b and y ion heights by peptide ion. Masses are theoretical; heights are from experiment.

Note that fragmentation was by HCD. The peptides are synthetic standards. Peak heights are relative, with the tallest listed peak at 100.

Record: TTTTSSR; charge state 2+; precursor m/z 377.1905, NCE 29
[175.119, 12%] (y1)
[203.103, 20%] (b2)
[225.619, 1%] (y4++)
[262.151, 4%] (y2)
[349.183, 20%] (y3)
[450.231, 37%] (y4)
[551.278, 100%] (y5)
[652.326, 14%] (y6)

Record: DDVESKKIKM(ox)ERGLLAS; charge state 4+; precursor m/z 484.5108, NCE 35
[106.050, 100%] (y1)
[177.087, 21%] (y2)
[231.061, 35%] (b2)
[330.130, 11%] (b3)
[459.172, 2%] (b4)
[511.596, 3%] (b13+++)
[522.290, 4%] (b9++)
[549.291, 31%] (b14+++)
[567.321, 1%] (y10++)
[568.994, 1%] (y15+++)
[586.985, 41%] (b15+++)
[610.664, 15%] (b16+++)
[738.932, 2%] (y13++)
[802.394, 2%] (b7)
[823.433, 20%] (b14++)
[879.975, 11%] (b15++)
[915.493, 2%] (b16++)

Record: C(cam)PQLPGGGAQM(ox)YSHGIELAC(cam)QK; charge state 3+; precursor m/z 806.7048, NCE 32
[147.113, 9%] (y1)
[258.091, 12%] (b2)
[275.171, 2%] (y2)
[386.149, 73%] (b3)
[435.202, 16%] (y3)
[499.233, 33%] (b4)
[506.239, 11%] (y4)
[619.323, 11%] (y5)
[748.366, 12%] (y6)
[883.403, 3%] (y16++)
[911.914, 11%] (y17++)
[918.471, 16%] (y8)
[960.441, 100%] (y18++)
[1016.983, 11%] (y19++)
[1055.530, 11%] (y9)
[1072.472, 3%] (b20++)
[1142.562, 8%] (y10)
[1305.626, 4%] (y11)

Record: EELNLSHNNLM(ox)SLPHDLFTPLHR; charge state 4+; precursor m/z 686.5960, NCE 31
[175.119, 56%] (y1)
[259.092, 55%] (b2)
[261.661, 22%] (y4++)
[312.178, 16%] (y2)
[312.185, 16%] (y5++)
[372.177, 18%] (b3)
[425.262, 9%] (y3)
[522.315, 56%] (y4)
[527.273, 11%] (y13+++)
[568.304, 14%] (y9++)
[599.304, 8%] (b5)
[616.830, 76%] (y10++)
[656.304, 8%] (b11++)
[673.372, 11%] (y11++)
[686.683, 100%] (y17+++)
[715.693, 47%] (y18+++)
[716.888, 20%] (y12++)
[753.388, 27%] (y19+++)
[770.431, 21%] (y6)
[790.406, 39%] (y13++)
[791.402, 48%] (y20+++)
[829.097, 45%] (y21+++)
[846.948, 12%] (y14++)
[883.515, 11%] (y7)
[960.991, 11%] (y16++)
[998.542, 25%] (y8)
[1073.036, 17%] (y18++)
[1232.653, 17%] (y10)

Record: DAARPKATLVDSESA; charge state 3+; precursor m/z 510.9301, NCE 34
[177.087, 100%] (y2)
[187.071, 23%] (b2)
[258.108, 4%] (b3)
[355.701, 2%] (b7++)
[406.225, 7%] (b8++)
[414.210, 32%] (b4)
[462.767, 12%] (b9++)
[511.262, 23%] (b5)
[512.301, 12%] (b10++)
[569.814, 25%] (b11++)
[613.330, 8%] (b12++)
[639.357, 9%] (b6)
[677.852, 3%] (b13++)
[710.394, 9%] (b7)
[811.442, 6%] (b8)
[924.526, 7%] (b9)
[1023.595, 3%] (b10)

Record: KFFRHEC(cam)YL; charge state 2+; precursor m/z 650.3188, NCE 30
[132.102, 11%] (y1)
[276.171, 7%] (b2)
[295.165, 23%] (y2)
[423.224, 12%] (b6++)
[455.196, 9%] (y3)
[503.240, 82%] (b7++)
[579.340, 14%] (b4)
[584.771, 100%] (b8++)
[586.271, 17%] (y8++)
[716.399, 16%] (b5)
[721.297, 11%] (y5)
[845.442, 32%] (b6)
[1005.472, 7%] (b7)
[1024.467, 53%] (y7)
[1171.535, 46%] (y8)

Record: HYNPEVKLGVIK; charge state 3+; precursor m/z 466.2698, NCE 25
[147.113, 64%] (y1)
[256.616, 11%] (b4++)
[260.197, 17%] (y2)
[265.189, 2%] (y5++)
[301.130, 35%] (b2)
[321.138, 18%] (b5++)
[329.237, 21%] (y6++)
[359.265, 3%] (y3)
[370.672, 2%] (b6++)
[378.771, 100%] (y7++)
[415.172, 86%] (b3)
[416.287, 34%] (y4)
[434.719, 1%] (b7++)
[443.292, 1%] (y8++)
[491.261, 21%] (b8++)
[491.818, 41%] (y9++)
[512.225, 6%] (b4)
[519.772, 12%] (b9++)
[529.371, 79%] (y5)
[548.840, 25%] (y10++)
[569.306, 24%] (b10++)
[625.848, 29%] (b11++)
[630.372, 43%] (y11++)
[641.268, 96%] (b5)
[657.466, 55%] (y6)
[740.336, 76%] (b6)
[756.534, 42%] (y7)
[868.431, 8%] (b7)
[885.577, 3%] (y8)
[981.515, 2%] (b8)
[982.630, 9%] (y9)
[1038.537, 1%] (b9)
[1137.605, 2%] (b10)

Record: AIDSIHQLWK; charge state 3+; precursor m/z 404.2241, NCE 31
[147.113, 86%] (y1)
[185.128, 36%] (b2)
[333.192, 75%] (y2)
[356.200, 100%] (y5++)
[387.187, 1%] (b4)
[412.742, 28%] (y6++)
[446.276, 33%] (y3)
[456.259, 36%] (y7++)
[513.772, 88%] (y8++)
[570.314, 7%] (y9++)
[574.335, 44%] (y4)
[711.394, 89%] (y5)
[765.389, 3%] (b7)
[824.478, 11%] (y6)
[911.510, 7%] (y7)
[1026.537, 8%] (y8)

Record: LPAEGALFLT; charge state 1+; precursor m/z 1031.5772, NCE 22
[211.144, 1%] (b2)
[233.150, 1%] (y2)
[282.181, 1%] (b3)
[380.218, 1%] (y3)
[411.224, 6%] (b4)
[468.245, 4%] (b5)
[493.302, 1%] (y4)
[539.282, 38%] (b6)
[564.339, 1%] (y5)
[621.361, 3%] (y6)
[652.366, 63%] (b7)
[750.403, 6%] (y7)
[799.435, 93%] (b8)
[821.440, 4%] (y8)
[912.519, 100%] (b9)
[918.493, 6%] (y9)

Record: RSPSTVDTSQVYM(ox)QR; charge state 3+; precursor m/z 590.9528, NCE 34
[175.119, 15%] (y1)
[244.140, 6%] (b2)
[303.178, 16%] (y2)
[307.142, 10%] (y4++)
[314.674, 7%] (b6++)
[356.676, 2%] (y5++)
[372.188, 6%] (b7++)
[420.705, 1%] (y6++)
[422.712, 12%] (b8++)
[428.225, 11%] (b4)
[450.213, 25%] (y3)
[464.221, 1%] (y7++)
[466.228, 2%] (b9++)
[529.273, 66%] (b5)
[579.791, 4%] (b11++)
[613.276, 100%] (y4)
[628.341, 52%] (b6)
[712.345, 56%] (y5)
[743.368, 91%] (b7)
[807.875, 1%] (y14++)
[840.403, 25%] (y6)
[844.416, 20%] (b8)
[927.435, 12%] (y7)
[931.448, 12%] (b9)
[1028.483, 4%] (y8)
[1059.506, 28%] (b10)
[1143.510, 4%] (y9)
[1158.575, 4%] (b11)

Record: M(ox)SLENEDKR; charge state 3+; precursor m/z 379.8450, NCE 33
[175.119, 83%] (y1)
[209.624, 12%] (y3++)
[235.075, 10%] (b2)
[303.214, 100%] (y2)
[331.167, 23%] (y5++)
[395.688, 16%] (y6++)
[418.241, 35%] (y3)
[452.230, 14%] (y7++)
[547.283, 23%] (y4)
[661.326, 43%] (y5)
[790.369, 36%] (y6)

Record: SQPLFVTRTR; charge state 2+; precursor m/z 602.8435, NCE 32
[175.119, 17%] (y1)
[216.098, 31%] (b2)
[276.167, 3%] (y2)
[313.151, 4%] (b3)
[390.230, 2%] (y6++)
[426.235, 2%] (b4)
[432.268, 1%] (y3)
[446.772, 1%] (y7++)
[495.298, 100%] (y8++)
[533.315, 4%] (y4)
[559.327, 3%] (y9++)
[573.303, 7%] (b5)
[632.384, 5%] (y5)
[779.452, 9%] (y6)
[892.536, 3%] (y7)
[989.589, 23%] (y8)
[1030.568, 3%] (b9)